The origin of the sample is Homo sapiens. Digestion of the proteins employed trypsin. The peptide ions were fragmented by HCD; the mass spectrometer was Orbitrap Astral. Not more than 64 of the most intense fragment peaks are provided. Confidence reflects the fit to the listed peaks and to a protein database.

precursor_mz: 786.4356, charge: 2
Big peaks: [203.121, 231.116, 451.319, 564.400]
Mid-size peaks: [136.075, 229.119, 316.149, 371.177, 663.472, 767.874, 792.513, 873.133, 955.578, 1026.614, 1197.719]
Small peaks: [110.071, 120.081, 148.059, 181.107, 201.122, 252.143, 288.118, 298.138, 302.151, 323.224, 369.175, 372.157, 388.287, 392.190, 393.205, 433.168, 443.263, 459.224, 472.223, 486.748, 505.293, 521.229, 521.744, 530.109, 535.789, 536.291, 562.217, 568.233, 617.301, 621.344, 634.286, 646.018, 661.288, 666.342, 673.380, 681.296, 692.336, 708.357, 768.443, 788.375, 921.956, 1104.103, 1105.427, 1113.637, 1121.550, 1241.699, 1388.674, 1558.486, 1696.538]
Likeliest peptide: MVVESAYEVIK[TMTpro] [99%]
PTMs: a TMTpro tag on K11
Formula: C65[13C]7H119N13[15N]2O21S
Calculated mass: 1570.8601 Da
Precursor error: -2.2 ppm
Bonds covered: 8 of 10
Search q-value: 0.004
Source protein: L-lactate dehydrogenase B chain (LDHB, P07195)
Protein positions: 234-244
Protein's organism: Homo sapiens
Measured neutral mass: 1570.857 Da
Order taken from the database: M1-V2, V3-E4
Assigned peaks: 451.32 (y1) | 564.40 (y2) | 663.47 (y3) | 792.51 (y4) | 955.58 (y5) | 1026.61 (y6) | 1113.64 (y7) | 231.12 (b2) | 459.22 (b4) | 617.30 (b6) | 1121.55 (b10) | 505.29 (y6-NH3^2) | 203.12 (a2) | 201.12 (internal-VE-CO) | 229.12 (internal-VE) | 288.12 (internal-ESA) | 298.14 (internal-VES-H2O) | 316.15 (internal-VES) | 136.08 (Imm-Y)